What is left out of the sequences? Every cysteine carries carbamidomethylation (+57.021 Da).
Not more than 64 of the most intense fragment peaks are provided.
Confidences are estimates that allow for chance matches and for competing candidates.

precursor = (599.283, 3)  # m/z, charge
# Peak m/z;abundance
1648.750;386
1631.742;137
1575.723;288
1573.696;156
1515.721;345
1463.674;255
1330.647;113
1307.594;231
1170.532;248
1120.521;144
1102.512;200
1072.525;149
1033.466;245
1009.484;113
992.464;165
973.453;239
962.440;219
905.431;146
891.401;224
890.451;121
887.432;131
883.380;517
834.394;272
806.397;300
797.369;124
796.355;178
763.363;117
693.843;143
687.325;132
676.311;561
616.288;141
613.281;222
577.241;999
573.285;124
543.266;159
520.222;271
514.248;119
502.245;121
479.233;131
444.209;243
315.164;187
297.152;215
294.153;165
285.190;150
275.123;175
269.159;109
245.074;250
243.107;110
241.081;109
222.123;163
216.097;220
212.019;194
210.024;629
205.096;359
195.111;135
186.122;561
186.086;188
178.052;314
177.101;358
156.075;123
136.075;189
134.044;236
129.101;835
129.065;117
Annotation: 134.044 y1, 177.101 a2, 186.086 int GQ, 186.122 int GK, 205.096 b2, 216.097 int SQ, 243.107 int GQG, 245.074 y2-H2O, 275.123 int HH, 285.190 int VGK, 294.153 int GVH, 297.152 int SQV-H2O, 315.164 int SQV, 444.209 b9-H2O^2+, 520.222 y4, 577.241 y5, 676.311 y6, 693.843 b14-H2O^2+, 763.363 b7, 806.397 a8, 834.394 b8, 887.432 b9-H2O, 891.401 y8, 905.431 b9, 962.440 y9, 992.464 b10, 1033.466 y10, 1102.512 b11-H2O, 1120.521 b11, 1170.532 y11, 1307.594 y12, 1463.674 y14, 1515.721 b15-H2O, 1631.742 y16-NH3, 1648.750 y16
Interpretation: FGQGVHHAASQVGKEED
Chance of being right: 0.99
Mods: none
Chemical formula: C76H114N24O27
Monoisotopic mass: 1794.8285 Da
Matched intensity: 60%
Backbone bonds with an ion: 13 of 16
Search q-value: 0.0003
Source protein: Suprabasin (SBSN, Q6UWP8)
Organism: Homo sapiens
Measured neutral mass: 1794.827 Da
Order not fixed by the main ion series: G4-V5, K14-E16

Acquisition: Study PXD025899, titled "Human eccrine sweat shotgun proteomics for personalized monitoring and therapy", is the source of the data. Organism: Homo sapiens. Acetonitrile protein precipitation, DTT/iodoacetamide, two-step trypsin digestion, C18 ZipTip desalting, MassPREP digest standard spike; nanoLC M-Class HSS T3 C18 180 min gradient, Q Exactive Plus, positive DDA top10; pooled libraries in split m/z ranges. Sample details: material: eccrine sweat; clinical group: healthy. Proteins were digested with trypsin. Tandem mass spectra were obtained on Q Exactive Plus. Multiply charged fragments may be listed at their singly charged m/z, since the data were charge-deconvoluted.